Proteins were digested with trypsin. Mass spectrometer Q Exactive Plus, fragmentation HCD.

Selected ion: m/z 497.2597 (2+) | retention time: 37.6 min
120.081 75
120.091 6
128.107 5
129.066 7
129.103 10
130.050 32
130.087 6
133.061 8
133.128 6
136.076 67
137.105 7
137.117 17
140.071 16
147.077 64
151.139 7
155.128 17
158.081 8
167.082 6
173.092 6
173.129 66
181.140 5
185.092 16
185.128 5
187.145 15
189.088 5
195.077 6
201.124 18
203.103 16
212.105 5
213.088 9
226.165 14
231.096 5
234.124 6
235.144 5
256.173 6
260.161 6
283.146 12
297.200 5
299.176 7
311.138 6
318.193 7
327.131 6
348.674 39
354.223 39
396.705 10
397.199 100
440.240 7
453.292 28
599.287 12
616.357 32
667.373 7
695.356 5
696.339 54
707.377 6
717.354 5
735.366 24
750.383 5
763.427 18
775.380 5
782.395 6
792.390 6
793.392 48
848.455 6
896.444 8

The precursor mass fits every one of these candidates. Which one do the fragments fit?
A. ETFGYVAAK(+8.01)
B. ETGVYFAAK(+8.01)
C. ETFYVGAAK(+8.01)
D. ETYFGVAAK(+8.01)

Choose C, ETFYVGAAK(+8.01). Matched b and y ion counts: 6 for A, 5 for B, 8 for C and 6 for D.

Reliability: very strong
Peak assignments:
155.128 → y1 +K(+8.01)
226.165 → y2 +A
297.200 → y3 +A
354.223 → y4 +G
453.292 → y5 +V
616.357 → y6 +Y
763.427 → y7 +F
231.096 → b2 +ET
137.117 → y1-18
213.088 → b2-18
203.103 → a2
120.081 → immonium F
136.076 → immonium Y